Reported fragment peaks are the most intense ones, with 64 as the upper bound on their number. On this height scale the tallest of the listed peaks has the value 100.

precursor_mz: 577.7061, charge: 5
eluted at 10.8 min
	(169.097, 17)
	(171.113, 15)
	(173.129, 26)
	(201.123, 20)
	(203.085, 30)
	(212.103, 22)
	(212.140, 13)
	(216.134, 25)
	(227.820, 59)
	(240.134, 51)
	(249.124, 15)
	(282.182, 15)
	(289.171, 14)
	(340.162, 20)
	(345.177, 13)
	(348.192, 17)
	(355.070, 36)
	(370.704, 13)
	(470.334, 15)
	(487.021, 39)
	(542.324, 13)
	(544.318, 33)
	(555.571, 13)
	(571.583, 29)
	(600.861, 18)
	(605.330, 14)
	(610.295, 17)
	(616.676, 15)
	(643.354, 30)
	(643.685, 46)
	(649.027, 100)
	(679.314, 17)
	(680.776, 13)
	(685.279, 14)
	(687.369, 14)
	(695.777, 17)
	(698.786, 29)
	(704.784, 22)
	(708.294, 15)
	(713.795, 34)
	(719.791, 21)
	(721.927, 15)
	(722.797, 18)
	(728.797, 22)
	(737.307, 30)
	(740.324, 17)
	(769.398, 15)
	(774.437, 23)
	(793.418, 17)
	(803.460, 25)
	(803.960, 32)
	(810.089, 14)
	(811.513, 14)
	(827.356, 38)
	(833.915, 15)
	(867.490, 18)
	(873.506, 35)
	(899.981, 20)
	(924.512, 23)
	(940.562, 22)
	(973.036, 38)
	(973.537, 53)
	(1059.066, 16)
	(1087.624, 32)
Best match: ISKEFYGDPNQYNKIFEANRPLLK (secure, 99%)
Modifications: none
Share of listed intensity explained: 37%
Backbone bonds with an ion: 14 of 23
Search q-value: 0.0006
Observed mass: 2883.494 Da
Stretches of unproven order: I1-S2, K3-F5, N13-K14, A18-R20, P21-K24
Fragment annotation:
* 649.027 = y16^3+
* 973.537 = y16^2+ iso1
* 973.036 = y16^2+
* 544.318 = y9^2+
* 803.960 = y13^2+ iso1
* 1087.624 = y9
* 173.129 = a2
* 803.460 = y13^2+
* 924.512 = y15^2+
* 940.562 = y8
* 201.123 = b2
* 340.162 = internal-PNQ
* 867.490 = y14^2+
* 600.861 = y10^2+
* 1059.066 = y18^2+
* 616.676 = y15^3+
* 470.334 = y4
* 721.927 = y12^2+
* 811.513 = y7
* 687.369 = y17^3+
* 605.330 = b5
* 345.177 = internal-SKE

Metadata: Proteolysis was carried out with trypsin. The experiment used Orbitrap Exploris 240 as its mass spectrometer.